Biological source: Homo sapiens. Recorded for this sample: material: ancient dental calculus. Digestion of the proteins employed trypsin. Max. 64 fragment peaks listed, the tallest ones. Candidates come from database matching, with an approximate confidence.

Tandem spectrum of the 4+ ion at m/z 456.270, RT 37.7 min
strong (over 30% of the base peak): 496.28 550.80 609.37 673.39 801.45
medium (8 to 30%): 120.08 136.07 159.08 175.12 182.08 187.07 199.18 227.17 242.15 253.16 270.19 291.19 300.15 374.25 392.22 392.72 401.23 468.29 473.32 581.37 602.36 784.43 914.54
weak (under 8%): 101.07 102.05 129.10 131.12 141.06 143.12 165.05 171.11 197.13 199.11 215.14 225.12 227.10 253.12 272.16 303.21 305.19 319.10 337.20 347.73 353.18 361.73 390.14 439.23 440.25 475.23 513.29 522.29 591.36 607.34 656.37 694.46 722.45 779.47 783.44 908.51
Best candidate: VVGPKQIQVAEAQ[Deamidated]NVLK (outside chance)
Precursor neutral mass: 1821.051 Da
Marked peaks:
  101.07 immonium Q
  102.05 immonium E
  129.10 y1-H2O
  305.19 b6++
  337.20 y6++
  361.73 b7++
  392.72 y7-H2O++
  473.32 y4
  550.80 y10++
  591.36 b6-H2O
  602.36 y5
  607.34 y11++
  609.37 b6
  656.37 y6-NH3
  673.39 y6
  722.45 b7
  784.43 y7-H2O